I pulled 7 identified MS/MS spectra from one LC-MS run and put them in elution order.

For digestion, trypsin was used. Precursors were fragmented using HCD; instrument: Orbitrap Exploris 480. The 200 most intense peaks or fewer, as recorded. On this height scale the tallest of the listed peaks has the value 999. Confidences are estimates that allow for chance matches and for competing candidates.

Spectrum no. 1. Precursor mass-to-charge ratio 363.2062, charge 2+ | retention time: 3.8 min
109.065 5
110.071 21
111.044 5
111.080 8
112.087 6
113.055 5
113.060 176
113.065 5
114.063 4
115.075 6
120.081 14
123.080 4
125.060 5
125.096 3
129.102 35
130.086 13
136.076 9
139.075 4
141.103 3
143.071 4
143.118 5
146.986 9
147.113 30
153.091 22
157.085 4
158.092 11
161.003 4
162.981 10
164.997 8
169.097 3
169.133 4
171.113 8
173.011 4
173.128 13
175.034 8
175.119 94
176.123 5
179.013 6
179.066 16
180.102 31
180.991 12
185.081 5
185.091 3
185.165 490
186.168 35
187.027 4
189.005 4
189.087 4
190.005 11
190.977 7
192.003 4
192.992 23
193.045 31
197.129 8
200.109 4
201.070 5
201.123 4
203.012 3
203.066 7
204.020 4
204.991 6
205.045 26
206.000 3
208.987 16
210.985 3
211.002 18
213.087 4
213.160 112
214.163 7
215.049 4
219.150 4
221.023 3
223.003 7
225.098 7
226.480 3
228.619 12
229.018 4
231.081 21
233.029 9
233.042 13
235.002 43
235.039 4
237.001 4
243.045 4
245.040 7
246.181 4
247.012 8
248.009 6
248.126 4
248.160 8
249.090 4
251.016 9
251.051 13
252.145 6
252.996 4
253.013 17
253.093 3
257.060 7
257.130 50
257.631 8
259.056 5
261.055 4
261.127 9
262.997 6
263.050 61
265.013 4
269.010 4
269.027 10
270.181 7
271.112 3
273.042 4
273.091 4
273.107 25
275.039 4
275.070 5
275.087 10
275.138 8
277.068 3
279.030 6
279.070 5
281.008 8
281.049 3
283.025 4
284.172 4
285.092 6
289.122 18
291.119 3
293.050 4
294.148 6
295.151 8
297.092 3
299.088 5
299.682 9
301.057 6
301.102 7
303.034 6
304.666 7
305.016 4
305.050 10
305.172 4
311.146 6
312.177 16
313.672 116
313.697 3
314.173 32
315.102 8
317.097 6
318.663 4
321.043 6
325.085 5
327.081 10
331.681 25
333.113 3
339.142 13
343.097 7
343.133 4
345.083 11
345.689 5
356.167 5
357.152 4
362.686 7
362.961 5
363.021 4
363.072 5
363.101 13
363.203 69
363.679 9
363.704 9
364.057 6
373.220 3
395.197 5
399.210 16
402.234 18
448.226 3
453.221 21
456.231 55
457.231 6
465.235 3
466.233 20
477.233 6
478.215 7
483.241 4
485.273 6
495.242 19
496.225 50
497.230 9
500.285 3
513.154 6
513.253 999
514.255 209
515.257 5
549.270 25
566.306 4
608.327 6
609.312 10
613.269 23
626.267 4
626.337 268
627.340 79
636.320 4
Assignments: 110.071 H immonium | 112.087 R-NH3 immonium | 143.118 internal LG-CO | 158.092 y1-NH3 | 171.113 internal LG | 175.119 y1 | 176.123 y1 iso1 | 185.165 a2 | 186.168 a2 iso1 | 213.160 b2 | 214.163 b2 iso1 | 225.098 internal SH | 228.619 y4 2+ | 248.126 y5-H2O 2+ | 257.130 y5 2+ | 257.631 y5 2+ iso1 | 270.181 b3 | 295.151 y2-NH3 | 304.666 y6-H2O 2+ | 312.177 y2 | 313.672 y6 2+ | 314.173 y6 2+ iso1 | 339.142 internal GGSH | 399.210 y3 | 456.231 y4 | 457.231 y4 iso1 | 495.242 y5-H2O | 496.225 y5-NH3 | 497.230 y5-NH3 iso1 | 513.253 y5 | 514.255 y5 iso1 | 515.257 y5 iso2 | 608.327 y6-H2O | 609.312 y6-NH3 | 626.337 y6 | 627.340 y6 iso1
Best candidate: VLGGSHR
Match probability: 99%
Could also be: none close
PTMs: none

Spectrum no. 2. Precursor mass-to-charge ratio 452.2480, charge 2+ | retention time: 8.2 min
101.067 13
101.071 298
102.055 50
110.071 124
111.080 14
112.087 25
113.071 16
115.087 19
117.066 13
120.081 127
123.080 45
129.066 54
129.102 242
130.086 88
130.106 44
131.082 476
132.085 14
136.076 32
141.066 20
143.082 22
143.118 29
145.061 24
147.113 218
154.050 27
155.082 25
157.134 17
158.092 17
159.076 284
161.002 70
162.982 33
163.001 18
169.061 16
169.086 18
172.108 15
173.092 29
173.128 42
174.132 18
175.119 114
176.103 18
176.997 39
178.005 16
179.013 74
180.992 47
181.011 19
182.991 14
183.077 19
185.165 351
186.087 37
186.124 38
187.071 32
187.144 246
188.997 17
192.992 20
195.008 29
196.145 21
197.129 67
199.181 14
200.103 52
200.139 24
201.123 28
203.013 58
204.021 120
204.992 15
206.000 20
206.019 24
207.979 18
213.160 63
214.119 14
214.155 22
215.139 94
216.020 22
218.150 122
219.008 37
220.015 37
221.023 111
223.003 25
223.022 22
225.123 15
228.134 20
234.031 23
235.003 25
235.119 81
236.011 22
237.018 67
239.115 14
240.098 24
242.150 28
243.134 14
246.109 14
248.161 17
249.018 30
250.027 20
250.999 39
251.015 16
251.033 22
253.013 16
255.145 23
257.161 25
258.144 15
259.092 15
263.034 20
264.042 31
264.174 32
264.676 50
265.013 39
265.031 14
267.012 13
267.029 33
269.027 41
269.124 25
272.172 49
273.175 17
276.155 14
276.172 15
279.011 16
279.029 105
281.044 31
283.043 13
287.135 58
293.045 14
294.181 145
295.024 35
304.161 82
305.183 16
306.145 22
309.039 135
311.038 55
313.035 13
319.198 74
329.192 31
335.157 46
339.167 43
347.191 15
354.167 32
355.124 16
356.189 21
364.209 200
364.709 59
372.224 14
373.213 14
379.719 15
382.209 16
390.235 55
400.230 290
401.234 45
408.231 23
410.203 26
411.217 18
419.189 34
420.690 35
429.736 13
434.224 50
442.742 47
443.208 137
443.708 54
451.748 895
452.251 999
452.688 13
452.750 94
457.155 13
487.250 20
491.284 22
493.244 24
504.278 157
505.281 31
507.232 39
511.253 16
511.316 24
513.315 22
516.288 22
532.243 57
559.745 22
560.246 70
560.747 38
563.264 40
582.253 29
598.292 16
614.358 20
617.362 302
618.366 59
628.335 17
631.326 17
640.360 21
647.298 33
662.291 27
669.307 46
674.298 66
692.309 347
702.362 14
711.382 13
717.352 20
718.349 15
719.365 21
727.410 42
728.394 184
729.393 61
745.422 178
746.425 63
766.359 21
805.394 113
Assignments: 101.071 Q immonium | 129.102 y1-H2O | 130.086 y1-NH3 | 130.106 y1-H2O iso1 | 131.082 a2 | 132.085 a2 iso1 | 141.066 b2-H2O | 147.113 y1 | 159.076 b2 | 200.139 y2-H2O | 201.123 y2-NH3 | 218.150 y2 | 269.124 b3-H2O | 287.135 b3 | 319.198 y3 | 364.209 y7-H2O 2+ | 364.709 y7-H2O 2+ iso1 | 372.224 y4-H2O | 373.213 y7 2+ | 382.209 b4-H2O | 390.235 y4 | 452.251 precursor 2+ | 452.750 precursor 2+ iso1 | 487.250 y5-NH3 | 504.278 y5 | 505.281 y5 iso1 | 617.362 y6 | 618.366 y6 iso1 | 727.410 y7-H2O | 728.394 y7-NH3 | 729.393 y7-NH3 iso1 | 745.422 y7 | 746.425 y7 iso1
Best candidate: SAQLNATAK
Match probability: 99%
Could also be: none close
PTMs: none

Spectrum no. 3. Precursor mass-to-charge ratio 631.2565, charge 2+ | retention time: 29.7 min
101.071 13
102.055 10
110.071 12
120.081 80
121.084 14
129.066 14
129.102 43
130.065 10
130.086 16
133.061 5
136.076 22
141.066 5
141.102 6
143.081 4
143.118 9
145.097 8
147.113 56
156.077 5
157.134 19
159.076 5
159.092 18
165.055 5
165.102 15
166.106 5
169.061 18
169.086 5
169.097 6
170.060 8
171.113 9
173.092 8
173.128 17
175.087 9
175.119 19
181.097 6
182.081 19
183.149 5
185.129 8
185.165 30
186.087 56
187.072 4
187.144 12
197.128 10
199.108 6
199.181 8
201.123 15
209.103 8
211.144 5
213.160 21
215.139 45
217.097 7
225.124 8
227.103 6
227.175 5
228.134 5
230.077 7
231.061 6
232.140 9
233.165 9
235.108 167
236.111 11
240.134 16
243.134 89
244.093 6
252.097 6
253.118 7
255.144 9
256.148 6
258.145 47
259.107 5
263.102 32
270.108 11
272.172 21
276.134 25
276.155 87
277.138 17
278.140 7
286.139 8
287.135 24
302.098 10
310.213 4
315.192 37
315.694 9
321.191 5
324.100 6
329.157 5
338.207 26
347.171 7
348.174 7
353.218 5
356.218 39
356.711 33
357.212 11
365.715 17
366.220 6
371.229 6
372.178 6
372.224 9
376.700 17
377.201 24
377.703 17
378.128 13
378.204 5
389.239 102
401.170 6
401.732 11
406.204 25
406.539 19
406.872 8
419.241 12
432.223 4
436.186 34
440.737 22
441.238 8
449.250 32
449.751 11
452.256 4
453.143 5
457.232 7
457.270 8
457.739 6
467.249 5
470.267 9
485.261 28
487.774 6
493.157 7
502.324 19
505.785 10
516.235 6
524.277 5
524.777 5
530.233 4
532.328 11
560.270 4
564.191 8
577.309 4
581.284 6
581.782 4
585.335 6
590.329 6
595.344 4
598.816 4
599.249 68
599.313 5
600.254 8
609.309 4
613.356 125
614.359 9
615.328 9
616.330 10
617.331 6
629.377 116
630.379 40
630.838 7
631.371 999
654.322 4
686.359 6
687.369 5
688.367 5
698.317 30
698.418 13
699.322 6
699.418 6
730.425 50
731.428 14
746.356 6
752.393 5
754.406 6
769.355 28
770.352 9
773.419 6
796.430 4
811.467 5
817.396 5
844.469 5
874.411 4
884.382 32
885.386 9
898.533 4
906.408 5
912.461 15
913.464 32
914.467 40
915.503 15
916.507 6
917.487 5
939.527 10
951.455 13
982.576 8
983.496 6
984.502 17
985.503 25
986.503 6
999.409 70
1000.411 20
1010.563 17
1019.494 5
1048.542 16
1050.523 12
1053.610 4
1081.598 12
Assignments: 102.055 E immonium | 120.081 F immonium | 121.084 F immonium iso1 | 129.102 y1-H2O | 130.086 y1-NH3 | 136.076 Y immonium | 147.113 y1 | 235.108 a2 | 236.111 a2 iso1 | 258.145 y2-H2O | 263.102 b2 | 276.155 y2 | 286.139 internal DAV | 302.098 internal DDA | 378.128 b3 | 401.170 internal DDAV | 436.186 y3 | 453.143 internal YC[Carbamidomethyl]E | 493.157 b4 | 564.191 b5 | 599.249 y4 | 600.254 y4 iso1 | 698.317 y5 | 699.322 y5 iso1 | 769.355 y6 | 770.352 y6 iso1 | 884.382 y7 | 885.386 y7 iso1 | 999.409 y8 | 1000.411 y8 iso1
Best candidate: DFDDAVYC[Carbamidomethyl]EK
Match probability: 99%
Could also be: none close
PTMs: carbamidomethylation on C8

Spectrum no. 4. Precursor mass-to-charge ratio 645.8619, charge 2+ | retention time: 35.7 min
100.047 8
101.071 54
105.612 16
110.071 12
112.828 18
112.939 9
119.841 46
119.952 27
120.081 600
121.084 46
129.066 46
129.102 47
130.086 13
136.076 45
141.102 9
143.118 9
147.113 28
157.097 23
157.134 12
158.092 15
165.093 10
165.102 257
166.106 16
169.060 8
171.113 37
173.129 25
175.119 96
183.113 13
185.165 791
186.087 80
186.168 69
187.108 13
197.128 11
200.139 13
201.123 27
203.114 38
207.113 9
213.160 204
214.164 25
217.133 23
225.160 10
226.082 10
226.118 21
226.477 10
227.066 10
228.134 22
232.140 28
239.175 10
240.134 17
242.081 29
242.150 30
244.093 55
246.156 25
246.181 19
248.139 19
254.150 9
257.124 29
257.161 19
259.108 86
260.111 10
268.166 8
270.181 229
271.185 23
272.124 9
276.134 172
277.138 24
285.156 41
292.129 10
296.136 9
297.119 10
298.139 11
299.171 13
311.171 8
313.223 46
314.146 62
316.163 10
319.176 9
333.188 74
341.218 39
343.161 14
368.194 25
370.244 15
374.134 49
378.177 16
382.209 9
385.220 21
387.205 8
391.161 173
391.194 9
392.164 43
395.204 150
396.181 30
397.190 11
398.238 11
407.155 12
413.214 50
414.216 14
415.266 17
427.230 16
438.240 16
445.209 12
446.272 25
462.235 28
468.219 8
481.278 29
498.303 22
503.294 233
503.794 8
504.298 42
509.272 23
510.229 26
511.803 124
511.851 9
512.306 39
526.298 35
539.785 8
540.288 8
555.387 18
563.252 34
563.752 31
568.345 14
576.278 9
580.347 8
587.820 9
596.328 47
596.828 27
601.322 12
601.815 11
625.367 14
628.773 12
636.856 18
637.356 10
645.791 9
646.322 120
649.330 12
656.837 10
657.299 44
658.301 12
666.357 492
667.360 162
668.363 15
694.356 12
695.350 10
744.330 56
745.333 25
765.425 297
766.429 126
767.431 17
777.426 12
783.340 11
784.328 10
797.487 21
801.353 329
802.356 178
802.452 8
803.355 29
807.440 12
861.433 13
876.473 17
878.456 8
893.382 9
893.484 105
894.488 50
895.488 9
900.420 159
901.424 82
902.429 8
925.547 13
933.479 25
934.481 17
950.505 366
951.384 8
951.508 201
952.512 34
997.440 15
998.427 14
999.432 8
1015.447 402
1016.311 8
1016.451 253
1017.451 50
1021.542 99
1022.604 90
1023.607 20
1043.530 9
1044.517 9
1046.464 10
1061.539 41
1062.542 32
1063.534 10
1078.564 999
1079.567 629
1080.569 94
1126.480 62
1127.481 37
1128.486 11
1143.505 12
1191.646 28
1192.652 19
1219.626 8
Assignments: 101.071 Q immonium | 129.066 internal GA | 136.076 Y immonium | 143.118 internal IG-CO | 158.092 y1-NH3 | 171.113 internal IG | 173.129 internal LS-CO | 175.119 y1 | 183.113 internal LS-H2O | 185.165 a2 | 186.087 internal GQ | 186.168 a2 iso1 | 200.139 internal QV-CO | 201.123 internal LS | 213.160 b2 | 214.164 b2 iso1 | 228.134 internal QV | 242.150 internal IGA | 246.156 y2 | 257.124 internal AGQ | 270.181 b3 | 271.185 b3 iso1 | 285.156 internal GQV | 299.171 internal IGAG | 313.223 a4 | 314.146 internal GAGQ | 316.163 y3-NH3 | 333.188 y3 | 341.218 b4 | 370.244 a5 | 391.194 internal QVY | 398.238 b5 | 438.240 y8-H2O 2+ | 446.272 y4 | 498.303 a6 | 503.294 y5 | 504.298 y5 iso1 | 509.272 b6-NH3 | 526.298 b6 | 539.785 y11 2+ | 540.288 y11 2+ iso1 | 587.820 y12-NH3 2+ | 596.328 y12 2+ | 596.828 y12 2+ iso1 | 625.367 b7 | 636.856 precursor-H2O 2+ | 637.356 precursor-H2O 2+ iso1 | 649.330 y6-NH3 | 666.357 y6 | 667.360 y6 iso1 | 668.363 y6 iso2 | 765.425 y7 | 766.429 y7 iso1 | 767.431 y7 iso2 | 893.484 y8 | 894.488 y8 iso1 | 895.488 y8 iso2 | 933.479 y9-NH3 | 934.481 y9-NH3 iso1 | 950.505 y9 | 951.508 y9 iso1 | 952.512 y9 iso2 | 1021.542 y10 | 1061.539 y11-NH3 | 1062.542 y11-NH3 iso1 | 1078.564 y11 | 1079.567 y11 iso1 | 1080.569 y11 iso2 | 1191.646 y12 | 1192.652 y12 iso1
Best candidate: VIGAGQVYGLSAR
Match probability: 99%
Could also be: none close
PTMs: none
Probably mixed in: FQDVGSFDYGR, 2+, precursor 645.79. Ions: 232.140 y2 | 276.134 b2 | 391.161 b3 | 395.204 y3 | 510.229 y4 | 657.299 y5 | 744.330 y6 | 801.353 y7 | 900.420 y8 | 1015.447 y9 | 1143.505 y10

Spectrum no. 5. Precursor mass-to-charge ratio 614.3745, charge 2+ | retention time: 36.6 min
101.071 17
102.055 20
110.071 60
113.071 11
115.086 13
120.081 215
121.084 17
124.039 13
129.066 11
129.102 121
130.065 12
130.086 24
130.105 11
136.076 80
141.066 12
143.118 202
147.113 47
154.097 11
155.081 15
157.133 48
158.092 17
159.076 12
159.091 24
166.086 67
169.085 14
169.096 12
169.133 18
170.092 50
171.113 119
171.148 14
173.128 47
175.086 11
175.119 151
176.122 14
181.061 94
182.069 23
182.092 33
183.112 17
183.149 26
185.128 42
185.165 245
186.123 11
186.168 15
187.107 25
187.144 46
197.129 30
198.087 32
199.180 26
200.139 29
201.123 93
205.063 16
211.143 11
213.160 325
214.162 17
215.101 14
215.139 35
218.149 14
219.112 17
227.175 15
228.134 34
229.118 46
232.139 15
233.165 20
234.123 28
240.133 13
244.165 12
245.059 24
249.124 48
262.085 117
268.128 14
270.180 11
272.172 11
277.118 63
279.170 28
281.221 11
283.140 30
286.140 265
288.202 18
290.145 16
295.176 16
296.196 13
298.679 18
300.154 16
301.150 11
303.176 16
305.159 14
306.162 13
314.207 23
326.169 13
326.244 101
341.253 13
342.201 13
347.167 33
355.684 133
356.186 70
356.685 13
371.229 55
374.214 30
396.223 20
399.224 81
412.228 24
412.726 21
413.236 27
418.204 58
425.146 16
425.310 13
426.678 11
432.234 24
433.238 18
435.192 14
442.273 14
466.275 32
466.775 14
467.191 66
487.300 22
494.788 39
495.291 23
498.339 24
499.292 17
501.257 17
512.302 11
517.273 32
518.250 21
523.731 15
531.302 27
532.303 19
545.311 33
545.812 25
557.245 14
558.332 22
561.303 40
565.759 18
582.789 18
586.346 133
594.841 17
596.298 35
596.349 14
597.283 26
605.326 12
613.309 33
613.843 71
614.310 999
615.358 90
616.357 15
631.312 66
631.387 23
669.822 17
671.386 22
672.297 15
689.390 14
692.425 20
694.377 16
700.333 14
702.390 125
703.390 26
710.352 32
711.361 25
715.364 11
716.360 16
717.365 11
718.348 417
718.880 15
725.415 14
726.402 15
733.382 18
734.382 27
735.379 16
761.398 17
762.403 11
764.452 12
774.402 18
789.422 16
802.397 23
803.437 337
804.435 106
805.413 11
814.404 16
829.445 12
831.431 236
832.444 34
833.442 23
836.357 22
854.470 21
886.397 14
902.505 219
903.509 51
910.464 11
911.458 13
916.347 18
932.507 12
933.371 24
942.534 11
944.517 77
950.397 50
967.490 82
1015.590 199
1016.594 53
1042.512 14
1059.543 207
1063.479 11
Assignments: 158.092 y1-NH3 | 175.119 y1 | 176.122 y1 iso1 | 185.165 a2 | 186.168 a2 iso1 | 213.160 b2 | 214.162 b2 iso1 | 232.139 y2 | 296.196 internal IVT-H2O | 303.176 y3 | 314.207 internal IVT | 326.244 b3 | 374.214 y4 | 425.310 b4 | 487.300 y5 | 499.292 y11-H2O 2+ | 558.332 y6 | 702.390 y8 | 703.390 y8 iso1 | 803.437 y9 | 804.435 y9 iso1 | 902.505 y10 | 903.509 y10 iso1 | 1015.590 y11 | 1016.594 y11 iso1
Best candidate: IVIVTSGAIAAGR
Match probability: 99%
Could also be: none close
PTMs: none
Probably mixed in: AVDLISNVAGDR, 2+, precursor 615.33. Ions: 171.113 b2 | 286.140 b3 | 290.145 y2 | 347.167 y3 | 399.224 b4 | 418.204 y4 | 517.273 y5 | 631.312 y6 | 718.348 y7 | 831.431 y8 | 944.517 y9 | 1059.543 y10

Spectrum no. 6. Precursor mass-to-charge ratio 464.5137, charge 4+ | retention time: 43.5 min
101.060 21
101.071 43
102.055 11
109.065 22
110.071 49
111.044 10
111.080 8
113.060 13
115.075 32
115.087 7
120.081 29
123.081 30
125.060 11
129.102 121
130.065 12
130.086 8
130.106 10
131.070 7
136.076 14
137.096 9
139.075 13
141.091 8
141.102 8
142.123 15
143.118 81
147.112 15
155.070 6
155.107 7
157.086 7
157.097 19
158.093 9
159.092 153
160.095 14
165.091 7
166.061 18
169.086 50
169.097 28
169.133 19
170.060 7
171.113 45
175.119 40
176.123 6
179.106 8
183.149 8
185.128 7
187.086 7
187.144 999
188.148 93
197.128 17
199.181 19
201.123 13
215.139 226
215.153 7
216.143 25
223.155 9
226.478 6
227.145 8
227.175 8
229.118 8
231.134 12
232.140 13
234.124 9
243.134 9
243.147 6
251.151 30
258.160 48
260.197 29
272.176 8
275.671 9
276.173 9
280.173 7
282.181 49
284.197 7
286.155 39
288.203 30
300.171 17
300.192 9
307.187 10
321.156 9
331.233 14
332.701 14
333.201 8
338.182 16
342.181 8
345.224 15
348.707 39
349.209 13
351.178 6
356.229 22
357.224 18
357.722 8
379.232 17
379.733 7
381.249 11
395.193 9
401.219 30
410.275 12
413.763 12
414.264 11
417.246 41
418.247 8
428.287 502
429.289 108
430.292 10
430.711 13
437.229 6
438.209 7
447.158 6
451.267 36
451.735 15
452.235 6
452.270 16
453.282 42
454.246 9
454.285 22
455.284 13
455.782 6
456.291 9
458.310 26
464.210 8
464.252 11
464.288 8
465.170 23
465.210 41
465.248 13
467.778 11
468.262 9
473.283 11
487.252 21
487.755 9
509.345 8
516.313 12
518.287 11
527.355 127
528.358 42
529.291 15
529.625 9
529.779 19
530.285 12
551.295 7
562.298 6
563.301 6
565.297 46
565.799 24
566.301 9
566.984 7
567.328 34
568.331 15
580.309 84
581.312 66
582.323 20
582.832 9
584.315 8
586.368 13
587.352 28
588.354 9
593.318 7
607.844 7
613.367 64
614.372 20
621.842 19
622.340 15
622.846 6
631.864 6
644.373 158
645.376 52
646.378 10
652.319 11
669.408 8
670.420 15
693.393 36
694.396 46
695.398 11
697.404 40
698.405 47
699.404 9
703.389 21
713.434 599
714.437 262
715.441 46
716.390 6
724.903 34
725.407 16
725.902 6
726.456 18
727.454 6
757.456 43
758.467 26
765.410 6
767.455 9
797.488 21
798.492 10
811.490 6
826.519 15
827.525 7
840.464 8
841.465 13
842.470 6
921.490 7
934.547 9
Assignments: 102.055 E immonium | 110.071 H immonium | 129.102 a2 | 130.106 a2 iso1 | 157.097 b2 | 158.093 y1-NH3 | 159.092 W immonium | 160.095 W immonium iso1 | 175.119 y1 | 176.123 y1 iso1 | 288.203 y2 | 307.187 y5 2+ | 417.246 y3 | 418.247 y3 iso1 | 467.778 y8 2+ | 516.313 y4 | 529.291 y14 3+ | 529.625 y14 3+ iso1 | 529.779 b10 2+ | 530.285 b10 2+ iso1 | 565.297 b11 2+ | 565.799 b11 2+ iso1 | 566.301 b11 2+ iso2 | 566.984 y15 3+ | 593.318 b5 | 613.367 y5 | 614.372 y5 iso1 | 621.842 b12 2+ | 622.340 b12 2+ iso1 | 622.846 b12 2+ iso2 | 631.864 y12 2+ | 716.390 y13-NH3 2+ | 724.903 y13 2+ | 725.407 y13 2+ iso1 | 725.902 y13 2+ iso2 | 726.456 y6 | 727.454 y6 iso1 | 797.488 y7 | 798.492 y7 iso1 | 841.465 y15-NH3 2+ | 921.490 b9 | 934.547 y8
Best candidate: GVIHWVSAAHALPVEIR
Match probability: 90%
Could also be: none close
PTMs: none
Probably mixed in: NKLPPFIEIYR, 3+, precursor 463.93. Ions: 243.147 b2 | 338.182 y2 | 356.229 b3 | 451.267 y3 | 453.282 b4 | 580.309 y4 | 693.393 y5 | 697.404 b6 | 840.464 y6

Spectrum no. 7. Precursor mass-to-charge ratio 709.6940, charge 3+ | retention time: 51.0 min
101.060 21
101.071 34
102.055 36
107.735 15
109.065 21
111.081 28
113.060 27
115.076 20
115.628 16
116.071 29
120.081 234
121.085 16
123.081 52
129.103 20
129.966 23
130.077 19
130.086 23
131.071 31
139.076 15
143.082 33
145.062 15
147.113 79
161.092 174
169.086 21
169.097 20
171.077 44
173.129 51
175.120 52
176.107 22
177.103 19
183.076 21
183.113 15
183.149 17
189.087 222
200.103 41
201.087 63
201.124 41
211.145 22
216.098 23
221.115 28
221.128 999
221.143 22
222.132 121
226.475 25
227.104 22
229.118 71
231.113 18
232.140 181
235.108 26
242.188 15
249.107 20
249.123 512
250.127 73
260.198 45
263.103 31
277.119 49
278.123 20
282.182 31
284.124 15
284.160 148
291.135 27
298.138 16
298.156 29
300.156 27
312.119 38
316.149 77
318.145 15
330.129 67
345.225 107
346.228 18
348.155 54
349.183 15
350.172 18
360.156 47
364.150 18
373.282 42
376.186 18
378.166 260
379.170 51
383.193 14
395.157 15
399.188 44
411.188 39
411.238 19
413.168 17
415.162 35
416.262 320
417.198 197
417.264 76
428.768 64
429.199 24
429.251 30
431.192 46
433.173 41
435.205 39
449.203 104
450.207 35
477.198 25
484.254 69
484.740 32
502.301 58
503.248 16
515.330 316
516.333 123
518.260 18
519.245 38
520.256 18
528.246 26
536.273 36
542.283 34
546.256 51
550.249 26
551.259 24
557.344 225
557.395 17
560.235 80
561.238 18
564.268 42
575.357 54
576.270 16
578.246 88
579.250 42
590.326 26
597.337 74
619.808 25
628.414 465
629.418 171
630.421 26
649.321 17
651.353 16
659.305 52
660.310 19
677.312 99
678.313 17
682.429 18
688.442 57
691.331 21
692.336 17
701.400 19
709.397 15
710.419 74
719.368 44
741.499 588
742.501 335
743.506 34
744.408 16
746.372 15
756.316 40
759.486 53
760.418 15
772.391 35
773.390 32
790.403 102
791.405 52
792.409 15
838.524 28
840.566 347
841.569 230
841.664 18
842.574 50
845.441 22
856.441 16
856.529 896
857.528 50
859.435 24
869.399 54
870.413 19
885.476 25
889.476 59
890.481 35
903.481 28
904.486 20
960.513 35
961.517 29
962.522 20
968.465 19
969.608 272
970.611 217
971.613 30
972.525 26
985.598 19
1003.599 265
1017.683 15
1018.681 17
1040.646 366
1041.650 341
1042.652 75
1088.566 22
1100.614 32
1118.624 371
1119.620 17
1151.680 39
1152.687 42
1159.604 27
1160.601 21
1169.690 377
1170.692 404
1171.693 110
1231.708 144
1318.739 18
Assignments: 101.071 Q immonium | 102.055 E immonium | 175.120 y1 | 349.183 y3 | 536.273 y10-NH3 2+ | 590.326 y5 | 719.368 y6 | 756.316 b7 | 772.391 y7-H2O | 773.390 y7-H2O iso1 | 790.403 y7 | 791.405 y7 iso1 | 792.409 y7 iso2 | 869.399 b8 | 889.476 y8 | 890.481 y8 iso1 | 960.513 y9 | 961.517 y9 iso1 | 962.522 y9 iso2 | 968.465 b9 | 1088.566 y10 | 1159.604 y11 | 1160.601 y11 iso1
Best candidate: NPETDAQLVAQAVAEQLSSR
Match probability: 90%
Could also be: none close
PTMs: none
Species: Streptomyces albidoflavus
Probably mixed in: TFEAEVLLVAIGR, 2+, precursor 709.41. Ions: 232.140 y2 | 249.123 b2 | 345.225 y3 | 378.166 b3 | 416.262 y4 | 449.203 b4 | 515.330 y5 | 578.246 b5 | 628.414 y6 | 677.312 b6 | 741.499 y7 | 840.566 y8 | 903.481 b8 | 969.608 y9 | 1040.646 y10 | 1169.690 y11